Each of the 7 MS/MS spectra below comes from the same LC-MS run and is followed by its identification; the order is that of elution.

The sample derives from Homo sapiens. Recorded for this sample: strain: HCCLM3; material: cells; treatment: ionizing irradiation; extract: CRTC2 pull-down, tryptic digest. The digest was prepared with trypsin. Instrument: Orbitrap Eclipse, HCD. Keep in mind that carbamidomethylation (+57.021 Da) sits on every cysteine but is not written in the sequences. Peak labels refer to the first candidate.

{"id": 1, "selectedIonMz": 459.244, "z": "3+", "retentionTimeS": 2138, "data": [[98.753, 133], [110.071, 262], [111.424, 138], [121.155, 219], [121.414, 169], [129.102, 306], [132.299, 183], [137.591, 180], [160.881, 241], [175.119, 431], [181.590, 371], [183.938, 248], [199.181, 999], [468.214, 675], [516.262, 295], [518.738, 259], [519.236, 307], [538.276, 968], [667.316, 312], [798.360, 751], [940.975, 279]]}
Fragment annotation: 110.07 Imm-H; 175.12 y1; 199.18 a2; 468.21 y7++; 518.74 y8++; 519.24 y8++ isotope; 538.28 y4; 667.32 y5; 798.36 y6
Call: LILTHMEPEHR
Match confidence: firm
Also possible: none close

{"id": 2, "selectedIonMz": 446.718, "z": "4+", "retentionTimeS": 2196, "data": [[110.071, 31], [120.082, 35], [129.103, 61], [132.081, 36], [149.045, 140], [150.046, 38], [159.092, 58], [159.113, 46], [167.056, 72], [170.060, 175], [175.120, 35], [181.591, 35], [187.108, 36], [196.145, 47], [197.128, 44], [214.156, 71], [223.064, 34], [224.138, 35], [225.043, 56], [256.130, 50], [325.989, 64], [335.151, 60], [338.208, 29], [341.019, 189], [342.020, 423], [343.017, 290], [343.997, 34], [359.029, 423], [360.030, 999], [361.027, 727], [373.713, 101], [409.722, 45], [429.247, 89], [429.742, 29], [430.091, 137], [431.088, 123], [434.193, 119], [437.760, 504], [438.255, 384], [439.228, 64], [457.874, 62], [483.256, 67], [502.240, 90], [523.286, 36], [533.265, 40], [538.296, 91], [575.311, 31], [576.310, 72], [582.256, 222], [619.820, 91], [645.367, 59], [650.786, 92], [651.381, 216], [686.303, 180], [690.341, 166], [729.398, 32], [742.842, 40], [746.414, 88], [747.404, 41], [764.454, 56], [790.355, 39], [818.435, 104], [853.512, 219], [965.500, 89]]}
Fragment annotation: 110.07 Imm-H; 159.09 Imm-W; 175.12 y1; 335.15 y2; 434.19 y10+++; 457.87 y11+++; 502.24 y8++; 533.27 y13+++; 582.26 y9++; 650.79 y10++; 686.30 y11++; 742.84 y12++; 790.36 y6
Call: WLLAHCGRPQTECR
Match confidence: good
Also possible: none close
Probably co-isolated: VSSVFKDEATVR (3+), giving 187.11 b2; 575.31 y5; 690.34 y6; 818.44 y7; 965.50 y8

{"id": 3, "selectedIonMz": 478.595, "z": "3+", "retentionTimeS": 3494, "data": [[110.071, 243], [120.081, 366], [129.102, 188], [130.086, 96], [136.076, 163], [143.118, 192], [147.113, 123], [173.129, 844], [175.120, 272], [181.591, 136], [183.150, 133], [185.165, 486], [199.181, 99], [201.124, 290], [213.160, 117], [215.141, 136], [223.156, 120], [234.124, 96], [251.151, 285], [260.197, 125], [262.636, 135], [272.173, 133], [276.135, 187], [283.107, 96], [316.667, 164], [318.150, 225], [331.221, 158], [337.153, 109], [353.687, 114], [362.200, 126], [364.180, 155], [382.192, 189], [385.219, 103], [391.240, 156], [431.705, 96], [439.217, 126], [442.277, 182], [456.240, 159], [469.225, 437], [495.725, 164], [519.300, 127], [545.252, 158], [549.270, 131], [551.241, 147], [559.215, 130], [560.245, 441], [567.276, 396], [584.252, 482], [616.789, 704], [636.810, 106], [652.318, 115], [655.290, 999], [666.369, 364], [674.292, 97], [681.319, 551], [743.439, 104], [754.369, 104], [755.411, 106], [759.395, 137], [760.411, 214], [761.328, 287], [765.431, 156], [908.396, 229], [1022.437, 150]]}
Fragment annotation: 110.07 Imm-H; 120.08 Imm-F; 129.10 y1-H2O; 130.09 y1-NH3; 147.11 y1; 260.20 y2; 262.64 b4-NH3++; 391.24 y3; 519.30 y4; 652.32 b5-NH3; 666.37 y5; 765.43 y6
Call: KHFQQVFQMLK
Match confidence: good
Also possible: none close
Probably co-isolated: VLSLNFSECHTK (3+), giving 213.16 b2; 385.22 y3; 545.25 y4; 674.29 y5; 761.33 y6; 908.40 y7; 1022.44 y8

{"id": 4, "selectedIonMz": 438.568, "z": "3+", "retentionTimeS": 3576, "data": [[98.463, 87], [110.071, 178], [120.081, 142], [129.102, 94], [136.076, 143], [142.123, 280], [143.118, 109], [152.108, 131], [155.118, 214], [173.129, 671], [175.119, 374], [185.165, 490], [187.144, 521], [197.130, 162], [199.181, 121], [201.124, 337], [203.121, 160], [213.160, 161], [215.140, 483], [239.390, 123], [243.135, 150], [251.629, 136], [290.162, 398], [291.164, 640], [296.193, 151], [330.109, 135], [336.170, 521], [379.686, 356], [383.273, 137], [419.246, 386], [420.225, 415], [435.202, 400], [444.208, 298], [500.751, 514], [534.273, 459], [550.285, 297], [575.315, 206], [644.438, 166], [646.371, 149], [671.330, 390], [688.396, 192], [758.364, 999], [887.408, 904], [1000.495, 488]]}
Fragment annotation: 110.07 Imm-H; 173.13 internal-TV-CO; 175.12 y1; 185.17 internal-VL-CO; 187.14 a2; 197.13 b2-H2O; 201.12 internal-TV; 213.16 internal-VL; 215.14 b2; 243.14 internal-LE; 336.17 y5++; 379.69 y6++; 419.25 y3; 435.20 y7-H2O++; 444.21 y7++; 500.75 y8++; 534.27 y4; 550.29 y9++; 671.33 y5; 758.36 y6; 887.41 y7; 1000.50 y8
Call: LTVLESHDMLR
Match confidence: firm
Also possible: none close

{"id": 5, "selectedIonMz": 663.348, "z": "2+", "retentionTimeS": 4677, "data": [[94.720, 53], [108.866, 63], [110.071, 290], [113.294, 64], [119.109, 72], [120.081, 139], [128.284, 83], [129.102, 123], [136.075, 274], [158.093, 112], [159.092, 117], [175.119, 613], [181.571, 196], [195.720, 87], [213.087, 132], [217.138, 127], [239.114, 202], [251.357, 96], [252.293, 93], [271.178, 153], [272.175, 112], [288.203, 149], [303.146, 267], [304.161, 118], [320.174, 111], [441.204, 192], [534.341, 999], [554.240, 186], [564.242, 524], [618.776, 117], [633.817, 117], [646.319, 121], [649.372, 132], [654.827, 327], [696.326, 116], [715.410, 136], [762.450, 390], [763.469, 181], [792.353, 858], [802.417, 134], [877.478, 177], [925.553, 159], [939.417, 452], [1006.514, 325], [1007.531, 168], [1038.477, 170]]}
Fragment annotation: 120.08 Imm-F; 136.08 Imm-Y; 158.09 y1-NH3; 175.12 y1; 271.18 y2-NH3; 288.20 y2; 303.15 b2-NH3; 320.17 b2; 534.34 y4; 564.24 b4; 649.37 y5; 654.83 parent-NH3++; 762.45 y6; 792.35 b6; 877.48 y7; 939.42 b7; 1006.51 y8; 1038.48 b8
Call: YREDLDFVLR
Match confidence: firm
Also possible: none close

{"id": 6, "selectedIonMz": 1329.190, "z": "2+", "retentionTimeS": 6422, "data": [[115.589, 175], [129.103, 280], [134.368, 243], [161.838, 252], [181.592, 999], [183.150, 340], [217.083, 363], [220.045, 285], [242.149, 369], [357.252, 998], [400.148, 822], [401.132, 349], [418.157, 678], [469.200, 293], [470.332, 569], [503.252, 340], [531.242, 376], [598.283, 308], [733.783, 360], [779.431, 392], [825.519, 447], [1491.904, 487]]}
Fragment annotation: 129.10 y1-H2O; 217.08 internal-SE; 242.15 internal-LQ; 357.25 y3; 400.15 b4-H2O; 401.13 b4-NH3; 418.16 b4; 470.33 y4; 531.24 b5; 825.52 y7; 1491.90 y13
Call: SNSEIICCTTPSLQQLNLQLPLK
Match confidence: good
Also possible: none close

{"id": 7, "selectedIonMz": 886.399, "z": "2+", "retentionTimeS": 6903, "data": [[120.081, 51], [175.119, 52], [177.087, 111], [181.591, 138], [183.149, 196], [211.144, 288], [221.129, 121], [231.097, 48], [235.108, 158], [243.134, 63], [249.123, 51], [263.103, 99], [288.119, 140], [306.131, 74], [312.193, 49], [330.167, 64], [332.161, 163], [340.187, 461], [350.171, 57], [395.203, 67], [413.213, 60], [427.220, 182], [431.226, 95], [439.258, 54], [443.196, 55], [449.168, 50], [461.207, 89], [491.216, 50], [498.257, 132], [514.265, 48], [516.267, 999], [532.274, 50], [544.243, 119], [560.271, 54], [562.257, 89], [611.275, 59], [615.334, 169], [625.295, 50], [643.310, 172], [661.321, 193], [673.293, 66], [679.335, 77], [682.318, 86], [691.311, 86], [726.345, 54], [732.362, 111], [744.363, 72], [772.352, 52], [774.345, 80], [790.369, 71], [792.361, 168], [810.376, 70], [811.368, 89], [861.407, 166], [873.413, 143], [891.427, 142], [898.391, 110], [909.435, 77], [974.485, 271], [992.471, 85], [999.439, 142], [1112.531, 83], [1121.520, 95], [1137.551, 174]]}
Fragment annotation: 120.08 Imm-F; 175.12 y1; 235.11 a2; 263.10 b2; 449.17 b4; 491.22 y4; 560.27 y9-H2O++; 732.36 y6; 861.41 y7; 974.49 y8; 1137.55 y9
Call: DFADWYLEQLNSDR
Match confidence: firm
Also possible: none close